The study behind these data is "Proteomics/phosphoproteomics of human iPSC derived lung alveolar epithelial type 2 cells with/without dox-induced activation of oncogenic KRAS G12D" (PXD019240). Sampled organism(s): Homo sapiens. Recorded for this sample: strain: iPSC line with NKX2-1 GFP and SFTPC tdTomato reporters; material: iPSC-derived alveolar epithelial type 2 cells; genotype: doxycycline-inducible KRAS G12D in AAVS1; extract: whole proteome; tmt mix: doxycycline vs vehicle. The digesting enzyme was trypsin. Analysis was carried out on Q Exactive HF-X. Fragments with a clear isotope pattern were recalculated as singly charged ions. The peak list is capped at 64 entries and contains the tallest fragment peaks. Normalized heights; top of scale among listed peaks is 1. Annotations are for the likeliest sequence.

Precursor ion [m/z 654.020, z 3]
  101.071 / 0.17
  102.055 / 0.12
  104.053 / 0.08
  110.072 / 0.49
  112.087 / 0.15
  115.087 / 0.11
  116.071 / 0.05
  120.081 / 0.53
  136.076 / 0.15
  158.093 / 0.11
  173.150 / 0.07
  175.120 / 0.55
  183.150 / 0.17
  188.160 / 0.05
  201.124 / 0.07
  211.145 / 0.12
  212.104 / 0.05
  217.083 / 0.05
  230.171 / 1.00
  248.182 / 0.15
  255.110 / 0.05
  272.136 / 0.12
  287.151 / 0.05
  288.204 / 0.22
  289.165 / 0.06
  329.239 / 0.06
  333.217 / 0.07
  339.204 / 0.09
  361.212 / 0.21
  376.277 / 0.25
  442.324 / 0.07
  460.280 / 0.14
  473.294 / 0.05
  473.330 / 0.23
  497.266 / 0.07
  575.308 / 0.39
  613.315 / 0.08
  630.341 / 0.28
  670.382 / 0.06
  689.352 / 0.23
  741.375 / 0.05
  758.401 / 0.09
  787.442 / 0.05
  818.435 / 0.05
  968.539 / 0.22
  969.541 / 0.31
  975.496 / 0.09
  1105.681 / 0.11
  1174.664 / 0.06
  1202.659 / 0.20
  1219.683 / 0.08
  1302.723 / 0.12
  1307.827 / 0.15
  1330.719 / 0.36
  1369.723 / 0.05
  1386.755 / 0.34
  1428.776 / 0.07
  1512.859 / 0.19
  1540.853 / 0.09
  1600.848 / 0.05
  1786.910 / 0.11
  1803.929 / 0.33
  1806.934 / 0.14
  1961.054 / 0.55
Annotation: 175.120 = y1, 289.165 = y2, 630.341 = y5, 758.401 = y6, 968.539 = y8, 361.212 = b1, 460.280 = b2, 575.308 = b3, 689.352 = b4, 1202.659 = b8, 1330.719 = b9, 1540.853 = b11, 158.093 = y1-NH3, 272.136 = y2-NH3, 613.315 = y5-NH3, 741.375 = y6-NH3, 975.496 = b6-NH3, 333.217 = a1, 1174.664 = a8, 1302.723 = a9, 1512.859 = a11, 339.204 = internal-PLQ, 101.071 = imm Q, 104.053 = imm M, 112.087 = imm R-NH3, 120.081 = imm F, 230.171 = whole tag
Sequences that fit:
- [TMT6plex]-MVDNFRPLQPLMNR | confident, 99%
Calculated monoisotopic mass: 1959.0385 Da
Share of listed intensity explained: 53%
Cleavages seen: 10 of 13
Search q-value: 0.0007
Taxon: Homo sapiens
Neutral mass: 1959.038 Da
Order not shown by the fragments: F5-R6, P7-L8, P10-L11